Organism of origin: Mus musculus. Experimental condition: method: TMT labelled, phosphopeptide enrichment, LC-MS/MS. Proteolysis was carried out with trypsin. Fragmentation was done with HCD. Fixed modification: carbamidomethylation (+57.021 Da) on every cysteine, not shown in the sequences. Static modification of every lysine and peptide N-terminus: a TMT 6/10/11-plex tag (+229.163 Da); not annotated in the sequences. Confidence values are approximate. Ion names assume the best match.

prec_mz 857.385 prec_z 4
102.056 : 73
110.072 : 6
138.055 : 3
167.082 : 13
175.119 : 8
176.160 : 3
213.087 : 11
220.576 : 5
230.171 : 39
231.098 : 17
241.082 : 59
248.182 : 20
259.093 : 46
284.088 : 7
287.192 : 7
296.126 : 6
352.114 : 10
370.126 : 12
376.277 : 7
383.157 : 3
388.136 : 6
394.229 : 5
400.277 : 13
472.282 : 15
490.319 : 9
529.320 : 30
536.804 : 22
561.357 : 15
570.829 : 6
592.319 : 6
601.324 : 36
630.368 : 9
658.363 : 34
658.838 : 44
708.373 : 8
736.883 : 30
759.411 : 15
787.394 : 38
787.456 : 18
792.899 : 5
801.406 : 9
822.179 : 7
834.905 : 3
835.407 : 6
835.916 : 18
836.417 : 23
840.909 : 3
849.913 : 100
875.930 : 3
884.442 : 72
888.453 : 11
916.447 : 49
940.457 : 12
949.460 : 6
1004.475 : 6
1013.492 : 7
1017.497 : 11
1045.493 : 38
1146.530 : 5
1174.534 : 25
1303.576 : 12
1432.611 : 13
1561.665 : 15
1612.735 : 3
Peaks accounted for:
* 376.277 = y1
* 490.319 = y3
* 561.357 = y4
* 787.456 = y6
* 394.229 = y6++
* 472.282 = y7++
* 536.804 = y8++
* 601.324 = y9++
* 658.838 = y10++
* 708.373 = y11++
* 736.883 = y12++
* 801.406 = y13++
* 287.192 = b1
* 400.277 = b2
* 529.320 = b3
* 658.363 = b4
* 916.447 = b6
* 1045.493 = b7
* 1174.534 = b8
* 1303.576 = b9
* 1432.611 = b10
* 1561.665 = b11
* 592.319 = y9-H2O++
* 835.916 = y14-H3PO4++
* 884.442 = y15-H3PO4++
* 1013.492 = y17-H3PO4++
* 630.368 = a4
* 888.453 = a6
* 1017.497 = a7
* 231.098 = int(EE-CO)
* 241.082 = int(EE-H2O)
* 259.093 = int(EE)
* 370.126 = int(EEE-H2O)
* 388.136 = int(EEE)
* 102.056 = E immonium
* 230.171 = cleaved tag
* 836.417 = y14-H3PO4++ isotope
Best candidate: GLEEEEEEEEEPS[+79.9663]EGVDEERPEAGGK
ID confidence: 0.99
Mods: phosphorylation on S13
Explained intensity: 73%
Cleavages seen: 21 of 25
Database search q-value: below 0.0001
Protein: GRB10-interacting GYF protein 1 (Gigyf1, Q99MR1)
Protein positions: 331-356
Observed mass: 3425.511 Da
Order taken from the database: P12-S13, P21-E22